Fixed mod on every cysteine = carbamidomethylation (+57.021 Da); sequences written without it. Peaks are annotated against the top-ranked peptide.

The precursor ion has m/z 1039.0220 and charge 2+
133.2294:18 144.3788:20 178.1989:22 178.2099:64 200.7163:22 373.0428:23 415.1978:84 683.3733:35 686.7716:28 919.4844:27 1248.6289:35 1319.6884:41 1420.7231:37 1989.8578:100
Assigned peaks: 919.4844: y8, 1248.6289: y11, 1319.6884: y12, 1420.7231: y13, 415.1978: b3
Leading candidate: LWDLETATEVLHQEGHAK
Certainty: 90%
Modified residues: none | Elemental formula: C92H141N25O30 | Calculated monoisotopic mass: 2076.0276 Da | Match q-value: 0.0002 | Residues the ladder does not order: L1-D3, L4-E5, T8-V10, L11-K18

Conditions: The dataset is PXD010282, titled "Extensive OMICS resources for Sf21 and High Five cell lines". Organisms in this study: Spodoptera frugiperda and Trichoplusia ni. Sample conditions: strain: High Five; material: cells; extract: tryptic peptides, high pH reversed-phase prefractionated; method: MaxQuant Andromeda peak list, HCD FTMS. Digestion protease: trypsin. Note that fragments of known charge are reported as if singly charged.